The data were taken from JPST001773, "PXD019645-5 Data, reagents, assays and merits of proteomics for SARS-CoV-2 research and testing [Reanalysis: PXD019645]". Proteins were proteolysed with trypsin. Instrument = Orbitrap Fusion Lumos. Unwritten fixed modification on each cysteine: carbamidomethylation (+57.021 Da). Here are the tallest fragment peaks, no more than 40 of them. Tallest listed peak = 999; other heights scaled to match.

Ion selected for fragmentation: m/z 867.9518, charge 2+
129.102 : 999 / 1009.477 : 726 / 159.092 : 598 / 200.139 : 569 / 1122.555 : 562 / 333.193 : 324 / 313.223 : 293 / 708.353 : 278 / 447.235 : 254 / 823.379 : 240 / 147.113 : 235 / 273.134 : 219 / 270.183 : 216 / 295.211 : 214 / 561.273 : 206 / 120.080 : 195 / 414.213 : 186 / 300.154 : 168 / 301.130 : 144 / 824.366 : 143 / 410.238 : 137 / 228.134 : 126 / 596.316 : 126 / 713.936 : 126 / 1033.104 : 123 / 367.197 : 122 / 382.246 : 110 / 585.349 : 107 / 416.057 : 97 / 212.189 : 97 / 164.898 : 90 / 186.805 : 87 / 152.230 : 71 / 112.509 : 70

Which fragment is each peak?
120.080 = imm. F | 129.102 = y1-H2O | 147.113 = y1 | 159.092 = imm. W | 200.139 = b2 | 228.134 = int(LN) | 273.134 = int(NW-CO) | 295.211 = b3-H2O | 301.130 = int(NW) | 313.223 = b3 | 333.193 = y2 | 410.238 = b4-NH3 | 414.213 = int(LNW) | 447.235 = y3 | 561.273 = y4 | 596.316 = b5-NH3 | 708.353 = y5 | 823.379 = y6 | 1009.477 = y8 | 1122.555 = y9

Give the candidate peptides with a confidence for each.
AKLNWLSVDFNNWK, near certain, 99%

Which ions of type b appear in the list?
b2 and b3.

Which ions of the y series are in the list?
y1, y2, y3, y4, y5, y6, y8 and y9.

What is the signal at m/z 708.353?
The peak at m/z 708.353 comes from y5, that is, the last 5 residues (FNNWK), charge 1+.